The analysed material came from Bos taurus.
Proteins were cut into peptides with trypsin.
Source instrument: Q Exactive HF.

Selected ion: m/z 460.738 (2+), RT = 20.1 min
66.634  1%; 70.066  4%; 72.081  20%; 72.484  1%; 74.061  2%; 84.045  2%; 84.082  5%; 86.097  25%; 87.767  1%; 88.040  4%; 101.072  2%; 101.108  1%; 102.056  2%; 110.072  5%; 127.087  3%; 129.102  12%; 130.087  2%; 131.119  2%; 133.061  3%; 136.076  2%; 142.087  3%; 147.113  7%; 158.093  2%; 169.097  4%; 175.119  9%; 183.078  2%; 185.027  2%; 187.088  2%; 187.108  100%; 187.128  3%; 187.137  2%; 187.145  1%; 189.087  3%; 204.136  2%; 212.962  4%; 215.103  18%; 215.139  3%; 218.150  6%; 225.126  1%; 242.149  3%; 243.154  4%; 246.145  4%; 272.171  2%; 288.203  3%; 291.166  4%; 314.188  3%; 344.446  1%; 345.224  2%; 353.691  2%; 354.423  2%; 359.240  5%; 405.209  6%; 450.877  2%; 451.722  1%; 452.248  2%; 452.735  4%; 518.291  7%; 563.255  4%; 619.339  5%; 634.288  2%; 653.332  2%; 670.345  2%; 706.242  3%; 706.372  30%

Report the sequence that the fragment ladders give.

The precursor at m/z 460.738, charge 2+, has a neutral mass of 919.461 Da.

y ladder (C-terminus first), start = water + proton (19.018):
y1 147.113: +128.095 = K
y2 204.136: +57.023 = G
y3 291.166: +87.030 = S
y4 405.209: +114.043 = N
y5 518.291: +113.082 = L/I
y6 619.339: +101.048 = T
y7 706.372: +87.033 = S
Remainder from the last y ion to MH+: 214.10 = possibly D + V (order not shown)

Result: <214.10>STLNSGK, incomplete where a mass is shown. Any L could be I.

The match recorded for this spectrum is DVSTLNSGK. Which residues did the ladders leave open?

- DV: calculated 214.095, observed 214.10
Its calculated mass is 919.461 Da, and the precursor gives 919.461.

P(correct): 99%
Matched peaks: imm(V) 72.08, imm(T) 74.06, imm(K-NH3) 84.08, imm(L/I) 86.10, a1 88.04, imm(K) 101.11, y1-H2O 129.10, y1-NH3 130.09, y1 147.11, a2 187.11, internal TL-CO 187.15, internal ST 189.09, y2 204.14, b2 215.10, internal TL 215.14, y3 291.17, y7++ 353.69, y4 405.21, y5 518.29, y6 619.34, y7 706.37